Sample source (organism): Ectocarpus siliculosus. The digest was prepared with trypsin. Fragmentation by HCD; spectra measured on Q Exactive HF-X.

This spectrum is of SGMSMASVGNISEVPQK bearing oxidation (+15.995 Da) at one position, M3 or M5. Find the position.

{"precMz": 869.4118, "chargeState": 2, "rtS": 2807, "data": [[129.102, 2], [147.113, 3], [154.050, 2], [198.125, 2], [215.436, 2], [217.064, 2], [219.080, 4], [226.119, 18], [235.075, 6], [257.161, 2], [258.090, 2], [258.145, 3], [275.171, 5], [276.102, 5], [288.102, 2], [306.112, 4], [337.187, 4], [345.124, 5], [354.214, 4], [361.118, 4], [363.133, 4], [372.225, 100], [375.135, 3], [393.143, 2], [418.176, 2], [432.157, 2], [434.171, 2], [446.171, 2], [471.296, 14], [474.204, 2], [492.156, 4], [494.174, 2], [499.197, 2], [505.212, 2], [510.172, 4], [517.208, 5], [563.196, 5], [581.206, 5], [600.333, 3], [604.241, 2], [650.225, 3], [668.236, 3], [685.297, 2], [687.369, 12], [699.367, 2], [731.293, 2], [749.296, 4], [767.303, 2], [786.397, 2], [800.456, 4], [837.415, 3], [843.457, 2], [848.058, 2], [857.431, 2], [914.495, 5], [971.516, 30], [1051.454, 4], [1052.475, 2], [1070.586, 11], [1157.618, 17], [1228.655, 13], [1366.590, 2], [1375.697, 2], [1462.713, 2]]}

Compatible with b3 at 276.102, b4 at 363.133 and y13 at 1375.697: M5. Not compatible: M3. The modified site is M5, giving SGMSM[+15.9949]ASVGNISEVPQK.

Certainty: confident
Peak labels:
- y1, 147.113
- y2, 275.171
- y3, 372.225
- y4, 471.296
- y5, 600.333
- y6, 687.369
- y7, 800.456
- y8, 914.495
- y9, 971.516
- y10, 1070.586
- y11, 1157.618
- y12, 1228.655
- y13, 1375.697
- y14, 1462.713
- b3, 276.102
- b4, 363.133
- b5, 510.172
- b6, 581.206
- b7, 668.236
- b8, 767.303
- b11, 1051.454
- b14, 1366.590
- y1-H2O, 129.102
- y2-H2O, 257.161
- y2-NH3, 258.145
- y3-H2O, 354.214
- b3-H2O, 258.090
- b4-H2O, 345.124
- b5-CH4SO, 446.171
- b5-H2O, 492.156
- b6-CH4SO, 517.208
- b6-H2O, 563.196
- b7-CH4SO, 604.241
- b7-H2O, 650.225
- b8-H2O, 749.296
- precursor-CH4SO++, 837.415
- internal PQ-CO, 198.125
- internal SM[+15.9949]-H2O, 217.064
- internal MS, 219.080
- internal PQ, 226.119
- internal SM[+15.9949], 235.075
- internal SM[+15.9949]A-H2O, 288.102
- internal SM[+15.9949]A, 306.112
- internal SM[+15.9949]AS, 393.143